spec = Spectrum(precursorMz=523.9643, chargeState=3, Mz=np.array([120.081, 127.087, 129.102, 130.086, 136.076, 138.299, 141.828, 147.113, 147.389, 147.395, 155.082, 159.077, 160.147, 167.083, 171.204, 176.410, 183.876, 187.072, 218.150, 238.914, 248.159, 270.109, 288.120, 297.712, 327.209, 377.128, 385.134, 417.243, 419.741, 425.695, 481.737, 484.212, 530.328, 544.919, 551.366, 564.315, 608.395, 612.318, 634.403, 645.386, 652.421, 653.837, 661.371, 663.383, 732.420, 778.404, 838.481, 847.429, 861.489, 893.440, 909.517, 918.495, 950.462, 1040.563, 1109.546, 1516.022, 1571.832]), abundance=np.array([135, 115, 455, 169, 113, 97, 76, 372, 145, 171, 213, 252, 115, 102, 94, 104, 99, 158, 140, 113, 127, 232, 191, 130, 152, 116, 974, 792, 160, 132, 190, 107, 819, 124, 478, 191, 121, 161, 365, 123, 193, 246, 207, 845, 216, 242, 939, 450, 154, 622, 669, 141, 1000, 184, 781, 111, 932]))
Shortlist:
  LRAPLTADAMLAQAK [very strong]
Calculated monoisotopic mass: 1568.8708 Da
Matched intensity: 42%
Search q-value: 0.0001
Protein match: Uncharacterized protein LOC113492378 (LOC113492378, A0A7E5VBJ9)
Position in protein: 114-128
Annotated peaks:
- 127.087: b2-NH3(2+)
- 129.102: y1-H2O
- 130.086: y1-NH3
- 147.113: y1
- 218.150: y2
- 270.109: int(TAD-H2O)
- 288.120: int(TAD)
- 417.243: y4
- 419.741: b8(2+)
- 530.328: y5
- 551.366: b5
- 634.403: b6-H2O
- 652.421: b6
- 661.371: y6
- 732.420: y7
- 838.481: b8
- 847.429: y8
- 909.517: b9
- 1040.563: b10

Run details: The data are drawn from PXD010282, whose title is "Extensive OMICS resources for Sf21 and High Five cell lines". Organisms in this study: Spodoptera frugiperda and Trichoplusia ni. The sample: strain: High Five; material: cells; extract: tryptic peptides, high pH reversed-phase prefractionated; method: MaxQuant Andromeda peak list, HCD FTMS. Protein digestion was performed with trypsin. These are deconvoluted peaks, so an ion of higher charge, the precursor included, can appear at its 1+ m/z.